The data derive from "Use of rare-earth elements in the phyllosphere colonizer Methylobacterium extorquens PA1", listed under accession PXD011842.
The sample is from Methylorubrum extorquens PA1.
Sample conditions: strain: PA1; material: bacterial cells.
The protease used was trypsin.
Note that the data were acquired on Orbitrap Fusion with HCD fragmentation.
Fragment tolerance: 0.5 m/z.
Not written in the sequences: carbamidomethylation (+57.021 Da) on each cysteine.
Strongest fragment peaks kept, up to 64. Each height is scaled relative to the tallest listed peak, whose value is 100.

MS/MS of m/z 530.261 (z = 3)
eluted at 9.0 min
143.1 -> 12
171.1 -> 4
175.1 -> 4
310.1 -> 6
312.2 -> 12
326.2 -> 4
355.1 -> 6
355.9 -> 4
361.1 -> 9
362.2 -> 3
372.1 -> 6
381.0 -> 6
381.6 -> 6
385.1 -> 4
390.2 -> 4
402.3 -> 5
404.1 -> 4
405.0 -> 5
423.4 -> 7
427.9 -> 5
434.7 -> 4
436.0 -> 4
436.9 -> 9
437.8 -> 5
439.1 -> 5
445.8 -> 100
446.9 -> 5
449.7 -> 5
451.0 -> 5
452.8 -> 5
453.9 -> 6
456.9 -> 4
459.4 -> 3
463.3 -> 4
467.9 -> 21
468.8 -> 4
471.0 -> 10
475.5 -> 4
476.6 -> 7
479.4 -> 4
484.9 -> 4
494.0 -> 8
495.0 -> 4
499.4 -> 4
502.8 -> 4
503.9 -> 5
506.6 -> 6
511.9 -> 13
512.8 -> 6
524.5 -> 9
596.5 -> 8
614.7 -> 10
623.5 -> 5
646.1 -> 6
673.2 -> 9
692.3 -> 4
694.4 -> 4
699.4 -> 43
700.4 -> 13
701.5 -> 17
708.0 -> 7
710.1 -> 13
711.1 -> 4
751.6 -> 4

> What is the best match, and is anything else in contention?
AGVVTRDEREDGER
Probability: 0.95

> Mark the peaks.
y1 (175.1), y3 (361.1), y7(2+) (445.8), b7 (699.4), b11(2+) (614.7), y7-18(2+) (436.9), precursor-18(3+) (524.5), b7 M+1 (700.4)

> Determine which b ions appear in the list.
b7 and b11.

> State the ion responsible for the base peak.
m/z 445.8 is y7(2+): the last 7 residues (EREDGER), charge 2+.